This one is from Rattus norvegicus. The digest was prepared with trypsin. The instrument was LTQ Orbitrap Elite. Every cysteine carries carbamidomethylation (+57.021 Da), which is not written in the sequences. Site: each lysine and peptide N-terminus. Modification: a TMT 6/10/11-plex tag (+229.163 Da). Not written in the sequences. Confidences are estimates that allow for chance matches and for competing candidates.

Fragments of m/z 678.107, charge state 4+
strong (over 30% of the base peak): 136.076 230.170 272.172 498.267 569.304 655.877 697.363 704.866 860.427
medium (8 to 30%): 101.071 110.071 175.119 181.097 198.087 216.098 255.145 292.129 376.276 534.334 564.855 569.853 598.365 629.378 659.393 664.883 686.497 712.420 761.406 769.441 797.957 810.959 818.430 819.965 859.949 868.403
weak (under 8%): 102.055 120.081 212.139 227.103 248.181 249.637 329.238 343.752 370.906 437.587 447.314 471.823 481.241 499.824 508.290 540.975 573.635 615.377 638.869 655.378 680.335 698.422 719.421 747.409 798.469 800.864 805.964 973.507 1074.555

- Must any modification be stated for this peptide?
  Yes, the peptide is modified: phosphorylation on S6.

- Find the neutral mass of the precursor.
  The neutral mass is 2708.399 Da, from (m/z − 1.00728) × 4.

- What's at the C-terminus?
  Arginine, i.e. R.

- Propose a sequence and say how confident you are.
  VKPSQS(ph)AGDINTIYQAPEPR
Estimated probability: 85%
Other contenders: VKPS(ph)QSAGDINTIYQAPEPR (15%)
The fragments leave the site open.

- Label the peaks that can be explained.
  101.07	imm(Q)
102.06	imm(E)
136.08	imm(Y)
175.12	y1
198.09	int. SQ-H2O
216.10	int. SQ
227.10	int. PE
230.17	cleaved tag
249.64	y4²⁺
255.15	y2-NH3
272.17	y2
292.13	int. YQ
329.24	b1
343.75	b2²⁺
481.24	y4-NH3
498.27	y4
499.82	b5²⁺
534.33	b6-H3PO4²⁺
569.30	y5
569.85	b7-H3PO4²⁺
598.37	b8-H3PO4²⁺
655.88	b9-H3PO4²⁺
680.34	y6-NH3
686.50	b2
697.36	y6
704.87	b9²⁺
712.42	b10-H3PO4²⁺
761.41	b10²⁺
769.44	b11-H3PO4²⁺
818.43	b11²⁺
819.97	b12-H3PO4²⁺
859.95	b12-H2O²⁺
860.43	y7
973.51	y8
1074.56	y9

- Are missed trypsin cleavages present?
  No site was missed.

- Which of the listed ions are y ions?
  y1, y2, y4, y5, y6, y7, y8 and y9.

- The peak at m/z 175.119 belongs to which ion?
  m/z 175.119: y1, the last residue (R), charge 1+.

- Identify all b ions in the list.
  b1, b2, b5, b9, b10 and b11.